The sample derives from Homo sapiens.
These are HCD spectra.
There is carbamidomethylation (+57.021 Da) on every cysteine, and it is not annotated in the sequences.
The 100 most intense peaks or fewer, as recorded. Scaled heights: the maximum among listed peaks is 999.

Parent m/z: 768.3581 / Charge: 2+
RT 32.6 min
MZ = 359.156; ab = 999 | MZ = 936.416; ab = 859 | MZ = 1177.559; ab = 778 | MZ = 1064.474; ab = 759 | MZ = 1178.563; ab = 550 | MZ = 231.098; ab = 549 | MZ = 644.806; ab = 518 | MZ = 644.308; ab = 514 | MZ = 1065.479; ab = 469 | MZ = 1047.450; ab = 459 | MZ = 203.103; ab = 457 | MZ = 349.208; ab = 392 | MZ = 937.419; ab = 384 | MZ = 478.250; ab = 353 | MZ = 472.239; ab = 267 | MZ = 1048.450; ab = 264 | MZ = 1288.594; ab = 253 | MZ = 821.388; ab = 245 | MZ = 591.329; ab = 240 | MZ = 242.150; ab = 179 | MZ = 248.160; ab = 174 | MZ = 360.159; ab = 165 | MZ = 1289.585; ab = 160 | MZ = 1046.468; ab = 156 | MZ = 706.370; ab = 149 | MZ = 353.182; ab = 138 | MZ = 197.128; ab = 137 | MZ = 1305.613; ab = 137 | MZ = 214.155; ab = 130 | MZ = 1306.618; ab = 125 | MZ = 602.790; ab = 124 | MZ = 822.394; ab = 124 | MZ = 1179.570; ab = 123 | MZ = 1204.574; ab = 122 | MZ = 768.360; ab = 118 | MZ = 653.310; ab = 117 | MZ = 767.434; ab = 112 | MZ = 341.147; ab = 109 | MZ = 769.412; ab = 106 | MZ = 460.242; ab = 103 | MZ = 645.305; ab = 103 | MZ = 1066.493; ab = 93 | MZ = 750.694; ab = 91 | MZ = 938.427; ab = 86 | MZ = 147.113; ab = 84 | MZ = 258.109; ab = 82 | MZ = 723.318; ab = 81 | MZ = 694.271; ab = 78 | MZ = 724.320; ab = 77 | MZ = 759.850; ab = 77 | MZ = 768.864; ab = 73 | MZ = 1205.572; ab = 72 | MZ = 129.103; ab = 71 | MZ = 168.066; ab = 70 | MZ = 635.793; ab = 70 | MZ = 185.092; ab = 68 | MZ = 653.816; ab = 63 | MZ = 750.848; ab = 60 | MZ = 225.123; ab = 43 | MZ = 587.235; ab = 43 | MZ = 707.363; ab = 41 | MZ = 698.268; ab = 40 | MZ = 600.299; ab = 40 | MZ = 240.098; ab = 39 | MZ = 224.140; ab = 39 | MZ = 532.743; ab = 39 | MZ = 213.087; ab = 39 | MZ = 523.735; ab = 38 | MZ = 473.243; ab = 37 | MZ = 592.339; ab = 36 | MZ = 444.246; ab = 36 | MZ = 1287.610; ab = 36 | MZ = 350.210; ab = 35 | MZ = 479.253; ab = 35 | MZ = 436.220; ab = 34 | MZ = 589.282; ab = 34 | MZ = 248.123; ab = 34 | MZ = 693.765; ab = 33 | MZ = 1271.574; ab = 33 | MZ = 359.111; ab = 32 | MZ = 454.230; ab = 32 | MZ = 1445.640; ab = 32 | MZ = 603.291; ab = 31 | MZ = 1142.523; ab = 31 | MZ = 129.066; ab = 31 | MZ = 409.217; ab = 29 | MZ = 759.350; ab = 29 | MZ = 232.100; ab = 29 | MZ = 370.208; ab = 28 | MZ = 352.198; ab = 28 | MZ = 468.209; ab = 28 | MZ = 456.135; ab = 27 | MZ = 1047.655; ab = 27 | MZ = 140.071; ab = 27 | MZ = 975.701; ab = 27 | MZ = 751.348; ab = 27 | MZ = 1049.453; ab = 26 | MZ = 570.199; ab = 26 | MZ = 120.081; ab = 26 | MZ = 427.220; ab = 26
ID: TEQLQDDDIETTK
Confidence: confident
Modified residues: none; Molecular formula: C62H102N16O29; Mass error: +1.2 ppm; Share of listed intensity explained: 82%; Cleavages seen: 10 of 12; Protein: Nuclear pore complex protein Nup85 (NUP85, Q9BW27); Residues: 619-631; Protein's organism: Homo sapiens
Peak annotations:
mz,ion
129.10,y1-H2O
147.11,y1
203.10,a2
213.09,b2-H2O
214.16,internal QL-CO
231.10,b2
232.10,b2 iso1
240.10,internal EQ-H2O
242.15,internal QL
248.16,y2
258.11,internal EQ
341.15,b3-H2O
349.21,y3
350.21,y3 iso1
359.16,b3
360.16,b3 iso1
370.21,internal QLQ
444.25,a4
454.23,b4-H2O
460.24,y4-H2O
472.24,b4
473.24,b4 iso1
478.25,y4
479.25,y4 iso1
523.74,y9-H2O^2+
532.74,y9^2+
589.28,y10^2+
591.33,y5
600.30,b5
644.31,y11-H2O^2+
644.81,y11-H2O^2+ iso1
645.31,y11-H2O^2+ iso2
653.31,y11^2+
653.82,y11^2+ iso1
759.35,prec-H2O^2+
759.85,prec-NH3^2+
768.36,prec^2+
768.86,prec^2+ iso1
821.39,y7
822.39,y7 iso1
936.42,y8
937.42,y8 iso1
938.43,y8 iso2
1046.47,y9-H2O
1047.45,y9-NH3
1048.45,y9-NH3 iso1
1049.45,y9-NH3 iso2
1064.47,y9
1065.48,y9 iso1
1177.56,y10
1178.56,y10 iso1
1179.57,y10 iso2
1287.61,y11-H2O
1288.59,y11-NH3
1305.61,y11
1306.62,y11 iso1